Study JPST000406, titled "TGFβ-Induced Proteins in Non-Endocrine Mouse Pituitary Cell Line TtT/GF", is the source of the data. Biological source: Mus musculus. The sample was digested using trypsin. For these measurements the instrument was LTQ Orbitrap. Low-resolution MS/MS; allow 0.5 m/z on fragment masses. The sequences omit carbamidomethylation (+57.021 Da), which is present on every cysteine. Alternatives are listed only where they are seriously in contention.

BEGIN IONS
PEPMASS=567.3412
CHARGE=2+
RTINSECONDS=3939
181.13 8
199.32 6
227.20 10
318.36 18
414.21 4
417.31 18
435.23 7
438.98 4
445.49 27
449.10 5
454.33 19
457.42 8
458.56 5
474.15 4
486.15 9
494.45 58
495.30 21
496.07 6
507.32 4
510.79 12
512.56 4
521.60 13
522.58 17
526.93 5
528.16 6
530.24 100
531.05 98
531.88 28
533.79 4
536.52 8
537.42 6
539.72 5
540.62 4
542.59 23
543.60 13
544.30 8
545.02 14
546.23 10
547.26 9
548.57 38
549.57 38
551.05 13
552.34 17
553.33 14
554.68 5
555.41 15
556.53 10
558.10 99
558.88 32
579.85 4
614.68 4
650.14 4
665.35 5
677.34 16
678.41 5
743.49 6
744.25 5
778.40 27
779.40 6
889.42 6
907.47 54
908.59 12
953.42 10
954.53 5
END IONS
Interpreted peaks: 558.10 -> p-H2O²⁺, 907.47 -> y7, 778.40 -> y6, 454.33 -> y7²⁺, 417.31 -> y3, 552.34 -> b5-H2O, 677.34 -> y5, 510.79 -> y8²⁺, 908.59 -> y7 M+1, 953.42 -> b8, 227.20 -> b2, 181.13 -> y1, 779.40 -> y6 M+1, 889.42 -> y7-H2O, 954.53 -> b8 M+1, 678.41 -> y5 M+1
Proposed peptide: LLETLFVHR[+6.0201]
Conf.: 0.99
Lower-ranked matches: n/a
Elemental formula: C47[13C]6H86N14O13 | Calculated mass: 1132.6700 Da | Precursor mass error: -1.9 ppm | Explained intensity: 30% | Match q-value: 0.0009 | From protein: Very-long-chain enoyl-CoA reductase (Tecr, Q9CY27)